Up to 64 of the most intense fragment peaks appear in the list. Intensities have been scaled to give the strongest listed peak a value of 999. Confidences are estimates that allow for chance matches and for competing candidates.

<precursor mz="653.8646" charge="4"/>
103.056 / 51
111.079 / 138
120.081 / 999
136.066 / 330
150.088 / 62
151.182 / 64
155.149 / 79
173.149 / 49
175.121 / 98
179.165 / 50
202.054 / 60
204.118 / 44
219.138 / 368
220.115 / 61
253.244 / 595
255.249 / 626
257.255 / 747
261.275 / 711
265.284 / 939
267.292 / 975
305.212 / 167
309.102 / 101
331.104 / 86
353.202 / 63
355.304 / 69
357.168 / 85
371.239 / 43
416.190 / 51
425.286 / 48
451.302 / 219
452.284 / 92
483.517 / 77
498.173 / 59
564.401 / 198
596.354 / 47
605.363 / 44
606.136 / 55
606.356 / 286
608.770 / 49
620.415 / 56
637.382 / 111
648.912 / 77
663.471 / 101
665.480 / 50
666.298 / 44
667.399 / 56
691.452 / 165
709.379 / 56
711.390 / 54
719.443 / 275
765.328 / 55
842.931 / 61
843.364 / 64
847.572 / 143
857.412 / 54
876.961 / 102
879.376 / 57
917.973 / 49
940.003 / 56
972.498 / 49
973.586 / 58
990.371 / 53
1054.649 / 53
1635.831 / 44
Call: [TMTpro]-FPGIFGNQQQHYLDVIK[TMTpro] 0.85 / anything else 0.15
Bonds covered: 8 of 16; Measured neutral mass: 2611.429 Da; Termini: one end was not made by the enzyme
Ions assigned: 120.081 [imm. F] | 606.356 [b3] | 719.443 [b4] | 564.401 [y2] | 305.212 [cleaved tag] | 663.471 [y3] | 452.284 [b1] | 1054.649 [y6] | 917.973 [b13++] | 596.354 [y7++]

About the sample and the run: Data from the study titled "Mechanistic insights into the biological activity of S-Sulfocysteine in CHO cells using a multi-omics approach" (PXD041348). This sample is of Cricetulus griseus origin. The sample: run type: fraction series; strain: CHO-K1 GS; material: cells; extract: tryptic peptides, high pH reversed-phase fraction; fraction: fraction 4. Proteins were proteolysed with trypsin. Spectrometer: timsTOF Pro.